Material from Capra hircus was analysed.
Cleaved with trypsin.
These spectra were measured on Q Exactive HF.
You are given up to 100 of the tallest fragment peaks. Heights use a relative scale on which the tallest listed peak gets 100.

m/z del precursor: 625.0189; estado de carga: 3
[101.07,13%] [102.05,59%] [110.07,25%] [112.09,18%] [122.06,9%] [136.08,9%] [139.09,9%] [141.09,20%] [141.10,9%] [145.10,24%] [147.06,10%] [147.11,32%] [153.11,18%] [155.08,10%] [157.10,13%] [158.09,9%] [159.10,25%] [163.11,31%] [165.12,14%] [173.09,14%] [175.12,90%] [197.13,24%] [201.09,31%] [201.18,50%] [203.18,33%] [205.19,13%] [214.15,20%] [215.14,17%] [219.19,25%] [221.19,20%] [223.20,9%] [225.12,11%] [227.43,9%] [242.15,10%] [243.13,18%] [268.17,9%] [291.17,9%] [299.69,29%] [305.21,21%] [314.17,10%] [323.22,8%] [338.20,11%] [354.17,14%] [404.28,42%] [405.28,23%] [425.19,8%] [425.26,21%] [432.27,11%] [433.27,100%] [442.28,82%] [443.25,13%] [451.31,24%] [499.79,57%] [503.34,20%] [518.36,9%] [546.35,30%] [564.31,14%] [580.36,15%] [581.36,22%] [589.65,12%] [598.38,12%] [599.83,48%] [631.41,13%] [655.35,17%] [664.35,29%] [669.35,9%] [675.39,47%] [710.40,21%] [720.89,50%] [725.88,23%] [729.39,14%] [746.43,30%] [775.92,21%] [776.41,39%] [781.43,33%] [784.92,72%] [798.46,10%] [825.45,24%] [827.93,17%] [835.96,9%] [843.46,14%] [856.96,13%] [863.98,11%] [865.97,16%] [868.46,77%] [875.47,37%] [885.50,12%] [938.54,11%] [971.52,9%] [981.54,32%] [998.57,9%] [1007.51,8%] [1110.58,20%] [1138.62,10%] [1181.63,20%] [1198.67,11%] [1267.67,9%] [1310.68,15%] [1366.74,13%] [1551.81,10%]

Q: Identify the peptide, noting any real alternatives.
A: [+304.2054]-QLEAELSAERPGLR
ID confidence: 0.99
Lower-ranked matches: nothing close

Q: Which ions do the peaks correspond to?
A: imm Q = 101.07 | imm E = 102.05 | imm R-NH3 = 112.09 | internal-PG = 155.08 | y1-NH3+ = 158.09 | internal-EA-CO = 173.09 | y1+ = 175.12 | internal-EA = 201.09 | internal-LE-CO = 215.14 | internal-LE-H2O = 225.12 | internal-LE = 243.13 | internal-PGL = 268.17 | y5++ = 299.69 | internal-LEA = 314.17 | a1+ = 405.28 | b1+ = 433.27 | y4+ = 442.28 | y8++ = 443.25 | y9++ = 499.79 | a2+ = 518.36 | b2+ = 546.35 | y10++ = 564.31 | y5-NH3+ = 581.36 | y5+ = 598.38 | y11++ = 599.83 | y12-H2O++ = 655.35 | y12++ = 664.35 | b3+ = 675.39 | y6-NH3+ = 710.40 | y13++ = 720.89 | b4+ = 746.43 | y7-NH3+ = 781.43 | b12-NH3++ = 784.92 | y7+ = 798.46 | y8-NH3+ = 868.46 | b5+ = 875.47 | y8+ = 885.50 | b6-NH3+ = 971.52 | y9-NH3+ = 981.54 | y9+ = 998.57 | y10-NH3+ = 1110.58 | y11-NH3+ = 1181.63 | y11+ = 1198.67 | y12-NH3+ = 1310.68

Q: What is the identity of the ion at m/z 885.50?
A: What appears at m/z 885.50 is y8+, namely the last 8 residues (SAERPGLR), charge 1+.